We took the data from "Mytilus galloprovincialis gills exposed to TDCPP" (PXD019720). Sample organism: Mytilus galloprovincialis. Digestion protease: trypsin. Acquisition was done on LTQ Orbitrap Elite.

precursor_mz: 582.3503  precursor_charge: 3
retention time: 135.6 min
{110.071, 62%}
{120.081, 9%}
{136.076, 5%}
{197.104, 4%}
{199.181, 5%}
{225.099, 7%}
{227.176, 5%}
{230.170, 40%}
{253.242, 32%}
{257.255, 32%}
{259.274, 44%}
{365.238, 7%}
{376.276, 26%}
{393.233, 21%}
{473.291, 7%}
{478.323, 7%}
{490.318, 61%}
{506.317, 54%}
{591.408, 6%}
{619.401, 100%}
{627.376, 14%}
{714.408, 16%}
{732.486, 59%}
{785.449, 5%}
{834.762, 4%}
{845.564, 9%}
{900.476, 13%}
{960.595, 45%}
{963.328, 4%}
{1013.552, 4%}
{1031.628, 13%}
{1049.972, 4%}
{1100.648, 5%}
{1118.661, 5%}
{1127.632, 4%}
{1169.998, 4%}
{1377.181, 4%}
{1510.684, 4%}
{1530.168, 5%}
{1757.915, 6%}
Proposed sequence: [TMT6plex]-YLLILDASHNK[TMT6plex]
Conf.: 0.99
Modified residues: a TMT 6/10/11-plex tag on the N-terminus and a TMT 6/10/11-plex tag on K11 | Precursor mass error: +0.1 ppm | Share of listed intensity explained: 79% | Backbone bonds with an ion: 10 of 10 | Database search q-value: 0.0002
Interpreted peaks:
  110.071 immonium H
  136.076 immonium Y
  197.104 int. SH-CO
  199.181 int. LL-CO
  225.099 int. SH
  227.176 int. LL
  230.170 intact tag
  365.238 a(1)+
  376.276 y(1)+
  393.233 b(1)+
  473.291 y(2)-NH3+
  478.323 a(2)+
  490.318 y(2)+
  506.317 b(2)+
  591.408 a(3)+
  619.401 b(3)+
  627.376 y(3)+
  714.408 y(4)+
  732.486 b(4)+
  785.449 y(5)+
  845.564 b(5)+
  900.476 y(6)+
  960.595 b(6)+
  1013.552 y(7)+
  1031.628 b(7)+
  1100.648 b(8)-H2O+
  1118.661 b(8)+